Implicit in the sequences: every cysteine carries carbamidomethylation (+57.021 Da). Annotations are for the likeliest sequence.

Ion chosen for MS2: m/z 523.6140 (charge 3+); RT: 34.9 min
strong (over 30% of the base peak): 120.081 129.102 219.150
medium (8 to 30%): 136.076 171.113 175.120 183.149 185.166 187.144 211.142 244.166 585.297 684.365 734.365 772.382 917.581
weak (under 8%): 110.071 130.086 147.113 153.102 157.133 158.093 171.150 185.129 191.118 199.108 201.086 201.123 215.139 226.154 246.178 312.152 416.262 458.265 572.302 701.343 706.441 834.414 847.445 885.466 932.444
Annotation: 129.102 [y1-H2O], 130.086 [y1-NH3], 147.113 [y1], 246.178 [y2], 458.265 [y4], 572.302 [y5], 585.297 [b6], 684.365 [b7], 701.343 [y6], 772.382 [y7], 885.466 [y8]
Best hit: GKGIDNVLAENPDVK (99%)
Mods: none
Mass error: -0.3 ppm
Share of listed intensity explained: 25%
Bond coverage: 8 of 14
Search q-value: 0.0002
Measured neutral mass: 1567.820 Da
Residues whose order the peaks leave open: G1-N6, P12-D13

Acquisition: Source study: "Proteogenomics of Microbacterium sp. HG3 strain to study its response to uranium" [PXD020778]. This sample is of Microbacterium sp. origin. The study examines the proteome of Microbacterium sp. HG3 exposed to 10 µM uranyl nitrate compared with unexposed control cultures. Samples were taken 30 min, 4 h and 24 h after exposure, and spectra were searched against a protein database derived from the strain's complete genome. Sample conditions: strain: HG3. The digest was prepared with trypsin. Instrument | Q Exactive HF.